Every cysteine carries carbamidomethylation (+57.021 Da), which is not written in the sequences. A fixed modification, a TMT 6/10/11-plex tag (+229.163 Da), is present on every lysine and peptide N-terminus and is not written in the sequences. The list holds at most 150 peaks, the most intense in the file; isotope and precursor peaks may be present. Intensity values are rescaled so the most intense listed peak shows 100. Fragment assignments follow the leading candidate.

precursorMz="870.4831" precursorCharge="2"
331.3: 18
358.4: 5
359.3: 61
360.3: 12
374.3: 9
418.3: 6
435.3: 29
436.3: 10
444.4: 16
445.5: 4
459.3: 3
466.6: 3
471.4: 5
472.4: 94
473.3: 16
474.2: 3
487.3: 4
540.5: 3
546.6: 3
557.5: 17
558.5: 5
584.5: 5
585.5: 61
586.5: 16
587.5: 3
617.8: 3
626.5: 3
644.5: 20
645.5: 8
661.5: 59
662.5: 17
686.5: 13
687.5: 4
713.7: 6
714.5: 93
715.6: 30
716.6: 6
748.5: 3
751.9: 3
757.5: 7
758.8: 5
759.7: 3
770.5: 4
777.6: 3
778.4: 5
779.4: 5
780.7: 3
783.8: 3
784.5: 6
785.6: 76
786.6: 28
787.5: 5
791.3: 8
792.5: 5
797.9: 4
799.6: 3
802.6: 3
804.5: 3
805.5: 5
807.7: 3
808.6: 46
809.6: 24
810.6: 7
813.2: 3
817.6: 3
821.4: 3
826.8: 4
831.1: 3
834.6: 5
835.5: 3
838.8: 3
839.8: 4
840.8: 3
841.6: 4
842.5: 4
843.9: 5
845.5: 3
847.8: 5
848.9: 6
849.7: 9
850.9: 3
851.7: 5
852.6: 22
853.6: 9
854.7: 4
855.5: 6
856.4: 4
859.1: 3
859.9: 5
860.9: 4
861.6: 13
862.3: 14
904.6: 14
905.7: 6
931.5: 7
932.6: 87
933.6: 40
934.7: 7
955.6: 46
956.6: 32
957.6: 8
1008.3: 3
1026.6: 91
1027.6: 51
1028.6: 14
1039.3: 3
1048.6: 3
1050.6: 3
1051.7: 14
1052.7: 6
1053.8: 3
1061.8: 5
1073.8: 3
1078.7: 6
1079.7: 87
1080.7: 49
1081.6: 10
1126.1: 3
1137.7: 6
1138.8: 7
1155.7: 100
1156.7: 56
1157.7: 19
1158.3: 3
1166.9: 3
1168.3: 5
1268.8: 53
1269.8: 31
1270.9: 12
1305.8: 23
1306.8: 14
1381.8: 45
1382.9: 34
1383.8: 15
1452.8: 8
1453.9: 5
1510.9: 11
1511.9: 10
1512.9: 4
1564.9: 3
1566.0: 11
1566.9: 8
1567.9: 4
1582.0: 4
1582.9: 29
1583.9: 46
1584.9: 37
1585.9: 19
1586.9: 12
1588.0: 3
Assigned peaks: 331.3 (a1), 359.3 (b1), 360.3 (b1+i), 418.3 (y3-NH3), 435.3 (y3), 436.3 (y3+i), 444.4 (a2), 472.4 (b2), 473.3 (b2+i), 557.5 (a3), 585.5 (b3), 586.5 (b3+i), 644.5 (y5-NH3), 645.5 (y5-NH3+i), 661.5 (y5), 662.5 (y5+i), 686.5 (a4), 714.5 (b4), 715.6 (b4+i), 757.5 (a5), 785.6 (b5), 786.6 (b5+i), 808.6 (y6), 809.6 (y6+i), 861.6 (precursor-H2O^2), 904.6 (a6), 932.6 (b6), 933.6 (b6+i), 955.6 (y7), 956.6 (y7+i), 1026.6 (y8), 1027.6 (y8+i), 1079.7 (b7), 1080.7 (b7+i), 1137.7 (y9-H2O), 1155.7 (y9), 1156.7 (y9+i), 1268.8 (y10), 1269.8 (y10+i), 1305.8 (b9), 1306.8 (b9+i), 1381.8 (y11), 1382.9 (y11+i), 1452.8 (b10), 1453.9 (b10+i), 1566.0 (b11), 1566.9 (b11+i)
Proposed sequence: ELIEAFFPEFIR
Chance of being right: 99%
PTMs: only the fixed ones
Chemical formula: C82[13C]4H127N16[15N]O21
Theoretical neutral mass: 1738.9497 Da
Mass error: +1.1 ppm
Share of listed intensity explained: 72%
Bond coverage: 10 of 11
Source protein: DUF4351 domain-containing protein (Synpcc7942_1061, Q31PC8)
Position in protein: 17-28

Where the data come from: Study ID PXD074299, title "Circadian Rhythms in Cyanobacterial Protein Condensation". Derived from Synechococcus elongatus PCC 7942 = FACHB-805. Experimental condition: strain: PCC 7942; time: dawn; extract: insoluble pellet fraction. Protein digestion was performed with trypsin. Data were collected with CID fragmentation on Orbitrap Fusion Lumos. Fragment tolerance: 0.5 m/z.